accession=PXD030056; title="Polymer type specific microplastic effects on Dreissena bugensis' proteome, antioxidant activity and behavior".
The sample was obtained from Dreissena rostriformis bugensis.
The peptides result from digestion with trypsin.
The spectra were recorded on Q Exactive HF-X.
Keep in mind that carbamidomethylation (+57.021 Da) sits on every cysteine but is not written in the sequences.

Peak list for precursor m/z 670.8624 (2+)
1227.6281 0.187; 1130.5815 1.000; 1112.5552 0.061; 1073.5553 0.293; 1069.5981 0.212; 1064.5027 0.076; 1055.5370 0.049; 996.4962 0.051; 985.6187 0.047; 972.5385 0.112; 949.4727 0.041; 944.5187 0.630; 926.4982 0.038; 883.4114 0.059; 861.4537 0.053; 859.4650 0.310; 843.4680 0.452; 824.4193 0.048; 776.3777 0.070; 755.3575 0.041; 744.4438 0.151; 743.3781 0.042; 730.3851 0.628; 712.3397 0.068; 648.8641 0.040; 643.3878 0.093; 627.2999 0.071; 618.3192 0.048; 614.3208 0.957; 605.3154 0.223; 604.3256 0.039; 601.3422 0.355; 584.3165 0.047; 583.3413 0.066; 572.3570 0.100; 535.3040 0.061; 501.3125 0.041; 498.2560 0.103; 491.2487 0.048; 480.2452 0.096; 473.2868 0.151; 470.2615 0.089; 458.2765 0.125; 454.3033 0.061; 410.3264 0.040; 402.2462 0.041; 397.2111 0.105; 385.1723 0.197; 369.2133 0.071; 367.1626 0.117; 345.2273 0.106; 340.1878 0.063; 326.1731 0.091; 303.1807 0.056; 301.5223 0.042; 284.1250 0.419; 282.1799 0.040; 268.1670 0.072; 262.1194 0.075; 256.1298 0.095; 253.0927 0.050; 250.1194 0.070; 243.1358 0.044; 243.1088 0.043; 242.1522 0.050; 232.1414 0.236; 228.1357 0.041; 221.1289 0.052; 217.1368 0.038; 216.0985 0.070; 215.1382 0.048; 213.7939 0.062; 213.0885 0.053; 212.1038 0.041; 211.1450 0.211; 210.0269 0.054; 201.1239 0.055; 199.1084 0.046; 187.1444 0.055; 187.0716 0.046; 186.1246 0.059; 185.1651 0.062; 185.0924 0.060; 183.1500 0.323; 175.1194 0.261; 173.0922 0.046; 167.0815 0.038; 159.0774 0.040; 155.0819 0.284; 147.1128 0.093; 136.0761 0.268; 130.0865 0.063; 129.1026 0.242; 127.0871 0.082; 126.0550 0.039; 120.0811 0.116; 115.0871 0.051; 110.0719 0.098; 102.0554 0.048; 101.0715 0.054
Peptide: LPGETLEQQIGR
How sure: confident, 99%
Elemental formula: C57H97N17O20; Monoisotopic mass: 1339.7096 Da; Mass error: +0.5 ppm; Intensity explained: 64%; Bonds covered: 11 of 11; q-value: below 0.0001; Observed mass: 1339.710 Da; Stretches of unproven order: none
Peaks accounted for: y1 = 175.1194 | y2 = 232.1414 | y3 = 345.2273 | y4 = 473.2868 | y5 = 601.3422 | y6 = 730.3851 | y7 = 843.4680 | y8 = 944.5187 | y9 = 1073.5553 | y10 = 1130.5815 | y11 = 1227.6281 | y11²⁺ = 614.3208 | b2 = 211.1450 | b3 = 268.1670 | b4 = 397.2111 | b5 = 498.2560 | b9 = 996.4962 | y5-NH3 = 584.3165 | y8-H2O = 926.4982 | y9-H2O = 1055.5370 | y10-H2O = 1112.5552 | y11-H2O²⁺ = 605.3154 | b5-H2O = 480.2452 | a2 = 183.1500 | a4 = 369.2133 | a5 = 470.2615 | internal-PG-CO = 127.0871 | internal-PG = 155.0819 | internal-GE-CO = 159.0774 | internal-GE = 187.0716 | internal-TL-CO = 187.1444 | internal-TL = 215.1382 | internal-QI = 242.1522 | internal-LE = 243.1358 | internal-PGE = 284.1250 | internal-PGET = 385.1723 | internal-PGETLE = 627.2999 | immonium Q = 101.0715 | immonium E = 102.0554